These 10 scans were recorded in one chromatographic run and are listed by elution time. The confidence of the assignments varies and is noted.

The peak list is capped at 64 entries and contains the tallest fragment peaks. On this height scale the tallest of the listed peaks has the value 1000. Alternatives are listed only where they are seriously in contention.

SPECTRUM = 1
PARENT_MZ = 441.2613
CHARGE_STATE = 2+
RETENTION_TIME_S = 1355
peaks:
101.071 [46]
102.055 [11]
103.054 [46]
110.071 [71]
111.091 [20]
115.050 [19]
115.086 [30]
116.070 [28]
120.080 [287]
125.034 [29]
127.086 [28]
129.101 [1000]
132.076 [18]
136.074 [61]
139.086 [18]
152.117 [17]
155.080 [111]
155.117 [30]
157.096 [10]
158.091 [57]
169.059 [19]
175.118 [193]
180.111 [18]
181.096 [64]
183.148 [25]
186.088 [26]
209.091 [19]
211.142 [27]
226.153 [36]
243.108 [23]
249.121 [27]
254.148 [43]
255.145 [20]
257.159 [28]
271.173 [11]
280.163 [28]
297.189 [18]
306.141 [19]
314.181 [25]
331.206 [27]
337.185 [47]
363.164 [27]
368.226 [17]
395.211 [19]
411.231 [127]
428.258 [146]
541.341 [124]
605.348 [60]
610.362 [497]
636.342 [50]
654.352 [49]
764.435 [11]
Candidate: GPVSLPVGR, probable
Bond coverage: 6 of 8; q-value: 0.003
Fragment ions: 127.086 = a2, 155.080 = b2, 158.091 = y1-NH3, 175.118 = y1, 226.153 = a3, 254.148 = b3, 271.173 = y5++, 314.181 = y3-NH3, 331.206 = y3, 411.231 = y4-NH3, 428.258 = y4, 541.341 = y5, 610.362 = y6-H2O

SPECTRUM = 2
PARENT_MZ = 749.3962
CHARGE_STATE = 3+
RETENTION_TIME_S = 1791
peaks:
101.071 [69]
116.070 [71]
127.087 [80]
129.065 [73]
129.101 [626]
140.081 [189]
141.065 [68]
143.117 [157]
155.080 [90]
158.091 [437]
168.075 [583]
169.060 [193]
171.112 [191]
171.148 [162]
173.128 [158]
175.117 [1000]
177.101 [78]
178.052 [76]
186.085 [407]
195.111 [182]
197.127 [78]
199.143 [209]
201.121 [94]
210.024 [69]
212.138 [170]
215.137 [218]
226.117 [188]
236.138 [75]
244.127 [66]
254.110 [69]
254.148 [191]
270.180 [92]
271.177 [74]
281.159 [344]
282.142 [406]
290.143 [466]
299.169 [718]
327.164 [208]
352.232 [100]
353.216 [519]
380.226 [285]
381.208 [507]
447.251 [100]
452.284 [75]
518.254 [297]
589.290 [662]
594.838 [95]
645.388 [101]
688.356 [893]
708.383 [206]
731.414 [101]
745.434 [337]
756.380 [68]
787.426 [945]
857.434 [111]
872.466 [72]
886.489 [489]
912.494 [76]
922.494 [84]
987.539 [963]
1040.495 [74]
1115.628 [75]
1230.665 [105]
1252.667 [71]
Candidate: QGLVVSDK[Acetyl]M[Oxidation]DKTVVVAVEDR, uncertain; else QGLVVSDKM[Oxidation]DK[Acetyl]TVVVAVEDR, outside chance
Fragment ions (first sequence): 101.071 = a1, 143.117 = immonium K(ac), 158.091 = a2, 168.075 = b2-H2O, 169.060 = b2-NH3, 171.112 = internal GL, 171.148 = internal VV-CO, 173.128 = internal TV-CO, 175.117 = y1, 186.085 = b2, 199.143 = internal VV, 201.121 = internal TV, 244.127 = internal DK, 270.180 = internal GLV, 271.177 = a3, 281.159 = b3-H2O, 282.142 = b3-NH3, 290.143 = y2, 299.169 = b3, 380.226 = b4-H2O, 381.208 = b4-NH3, 518.254 = y4, 589.290 = y5, 688.356 = y6, 787.426 = y7, 886.489 = y8, 987.539 = y9, 1115.628 = y10, 1230.665 = y11

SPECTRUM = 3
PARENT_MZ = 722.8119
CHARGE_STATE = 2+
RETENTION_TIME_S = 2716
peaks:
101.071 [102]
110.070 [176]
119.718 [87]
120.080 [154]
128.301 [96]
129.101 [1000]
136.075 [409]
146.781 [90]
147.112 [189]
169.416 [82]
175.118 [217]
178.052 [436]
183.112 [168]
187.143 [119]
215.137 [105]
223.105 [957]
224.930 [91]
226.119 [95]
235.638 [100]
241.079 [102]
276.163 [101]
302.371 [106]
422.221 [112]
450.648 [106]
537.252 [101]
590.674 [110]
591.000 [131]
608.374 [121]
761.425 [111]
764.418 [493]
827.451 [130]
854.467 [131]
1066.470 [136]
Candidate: SYQDWLDDSSTK, favoured
Fragment ions: 101.071 = immonium Q, 129.101 = y1-H2O, 136.075 = immonium Y, 147.112 = y1, 223.105 = a2, 422.221 = y4, 537.252 = y5, 1066.470 = y9

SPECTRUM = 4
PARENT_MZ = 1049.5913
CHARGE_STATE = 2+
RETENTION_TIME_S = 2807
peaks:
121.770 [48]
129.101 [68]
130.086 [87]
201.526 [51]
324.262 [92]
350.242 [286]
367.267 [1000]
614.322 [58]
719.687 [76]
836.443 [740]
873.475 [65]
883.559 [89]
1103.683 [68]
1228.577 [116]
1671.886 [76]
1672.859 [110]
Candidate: not identified

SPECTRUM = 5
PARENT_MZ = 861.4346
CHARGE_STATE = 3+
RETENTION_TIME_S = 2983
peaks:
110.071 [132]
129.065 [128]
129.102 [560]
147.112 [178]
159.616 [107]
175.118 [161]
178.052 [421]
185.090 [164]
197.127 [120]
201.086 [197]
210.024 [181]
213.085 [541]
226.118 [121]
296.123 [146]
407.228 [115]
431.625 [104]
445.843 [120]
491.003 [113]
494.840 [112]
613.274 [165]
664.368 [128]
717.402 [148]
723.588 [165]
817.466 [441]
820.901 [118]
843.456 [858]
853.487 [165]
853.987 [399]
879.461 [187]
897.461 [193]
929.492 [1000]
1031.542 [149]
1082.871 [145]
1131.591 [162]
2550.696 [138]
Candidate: unidentified

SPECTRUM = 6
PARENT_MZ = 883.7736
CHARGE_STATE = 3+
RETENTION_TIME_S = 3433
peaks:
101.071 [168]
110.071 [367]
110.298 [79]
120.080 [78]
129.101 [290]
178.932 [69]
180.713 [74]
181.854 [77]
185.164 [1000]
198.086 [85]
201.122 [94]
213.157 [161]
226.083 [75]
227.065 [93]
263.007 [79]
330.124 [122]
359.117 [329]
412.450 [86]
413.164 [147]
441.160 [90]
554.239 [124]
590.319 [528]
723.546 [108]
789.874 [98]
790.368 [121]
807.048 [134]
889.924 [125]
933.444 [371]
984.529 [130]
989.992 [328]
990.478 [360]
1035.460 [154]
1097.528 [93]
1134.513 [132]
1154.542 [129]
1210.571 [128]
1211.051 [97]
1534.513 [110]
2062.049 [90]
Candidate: no confident match

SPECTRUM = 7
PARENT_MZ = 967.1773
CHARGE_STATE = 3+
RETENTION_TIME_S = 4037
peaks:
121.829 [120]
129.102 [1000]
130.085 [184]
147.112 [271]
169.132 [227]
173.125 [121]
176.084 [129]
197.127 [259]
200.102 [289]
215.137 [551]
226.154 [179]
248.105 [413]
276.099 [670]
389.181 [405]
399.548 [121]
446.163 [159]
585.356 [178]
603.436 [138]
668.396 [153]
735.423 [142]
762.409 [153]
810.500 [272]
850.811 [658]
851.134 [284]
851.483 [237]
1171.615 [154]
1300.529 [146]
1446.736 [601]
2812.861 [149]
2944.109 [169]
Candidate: no confident match

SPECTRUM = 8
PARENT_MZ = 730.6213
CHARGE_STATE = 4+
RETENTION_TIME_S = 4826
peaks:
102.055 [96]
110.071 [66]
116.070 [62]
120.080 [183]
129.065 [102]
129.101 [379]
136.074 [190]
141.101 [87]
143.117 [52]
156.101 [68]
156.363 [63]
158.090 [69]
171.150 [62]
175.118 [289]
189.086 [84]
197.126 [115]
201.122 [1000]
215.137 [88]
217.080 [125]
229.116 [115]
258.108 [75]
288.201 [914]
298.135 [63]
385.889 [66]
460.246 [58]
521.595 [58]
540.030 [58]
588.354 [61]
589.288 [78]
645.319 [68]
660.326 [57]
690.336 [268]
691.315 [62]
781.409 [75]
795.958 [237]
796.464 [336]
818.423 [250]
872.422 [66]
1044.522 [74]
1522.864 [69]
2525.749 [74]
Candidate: DLSEEQLVAIREYVDNNIKTEGDLR, probable
Bond coverage: 7 of 24; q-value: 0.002
Fragment ions: 102.055 = immonium E, 136.074 = immonium Y, 158.090 = y1-NH3, 175.118 = y1, 189.086 = internal SE-CO, 201.122 = a2, 217.080 = internal SE, 229.116 = b2, 258.108 = internal EQ, 288.201 = y2, 298.135 = b3-H2O, 460.246 = y4, 589.288 = y5, 690.336 = y6, 818.423 = y7, 872.422 = b15-NH3++, 1044.522 = y18-NH3++

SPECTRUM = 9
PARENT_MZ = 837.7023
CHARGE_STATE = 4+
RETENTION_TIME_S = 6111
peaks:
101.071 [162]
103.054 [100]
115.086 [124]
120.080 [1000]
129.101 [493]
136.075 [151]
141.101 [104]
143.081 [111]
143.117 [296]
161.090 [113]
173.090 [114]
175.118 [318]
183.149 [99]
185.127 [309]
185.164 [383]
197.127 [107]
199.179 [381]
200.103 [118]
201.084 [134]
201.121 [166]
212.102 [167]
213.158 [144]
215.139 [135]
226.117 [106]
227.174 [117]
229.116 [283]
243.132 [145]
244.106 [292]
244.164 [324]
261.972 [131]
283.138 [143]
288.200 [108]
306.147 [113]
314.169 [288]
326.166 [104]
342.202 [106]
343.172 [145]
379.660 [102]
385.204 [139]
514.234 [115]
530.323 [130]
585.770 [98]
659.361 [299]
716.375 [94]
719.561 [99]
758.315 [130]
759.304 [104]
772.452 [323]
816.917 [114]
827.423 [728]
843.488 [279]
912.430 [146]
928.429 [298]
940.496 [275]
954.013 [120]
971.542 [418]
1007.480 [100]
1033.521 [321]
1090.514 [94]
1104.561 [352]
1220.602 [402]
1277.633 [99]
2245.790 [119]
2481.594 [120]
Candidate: unidentified

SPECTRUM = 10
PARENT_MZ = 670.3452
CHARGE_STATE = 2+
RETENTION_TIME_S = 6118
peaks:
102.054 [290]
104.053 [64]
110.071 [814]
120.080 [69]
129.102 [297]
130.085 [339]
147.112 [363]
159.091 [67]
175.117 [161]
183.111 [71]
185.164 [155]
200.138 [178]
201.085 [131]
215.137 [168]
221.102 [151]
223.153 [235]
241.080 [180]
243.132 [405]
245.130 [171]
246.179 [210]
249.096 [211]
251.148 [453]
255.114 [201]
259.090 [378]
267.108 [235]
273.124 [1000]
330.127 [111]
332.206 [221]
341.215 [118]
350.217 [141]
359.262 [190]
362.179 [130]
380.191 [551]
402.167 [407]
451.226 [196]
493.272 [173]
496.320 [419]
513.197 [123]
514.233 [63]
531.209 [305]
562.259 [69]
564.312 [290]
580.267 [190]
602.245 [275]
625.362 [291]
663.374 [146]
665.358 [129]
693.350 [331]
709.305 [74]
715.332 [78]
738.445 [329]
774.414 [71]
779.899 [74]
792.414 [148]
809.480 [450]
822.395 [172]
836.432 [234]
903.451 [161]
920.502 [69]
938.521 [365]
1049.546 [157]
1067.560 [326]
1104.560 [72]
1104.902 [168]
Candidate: QSGSTITQQYVK, uncertain
Fragment ions: 129.102 = y1-H2O, 130.085 = y1-NH3, 147.112 = y1, 246.179 = y2, 665.358 = y5, 1049.546 = y9-H2O, 1067.560 = y9

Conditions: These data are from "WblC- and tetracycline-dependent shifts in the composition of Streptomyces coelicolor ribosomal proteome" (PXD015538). Sample from Streptomyces coelicolor A3(2). Recorded for this sample: strain: A3(2); material: 70S ribosome fraction; genotype: wild type; treatment: untreated. Proteolytic enzyme: trypsin. Recorded with HCD fragmentation (instrument: Q Exactive).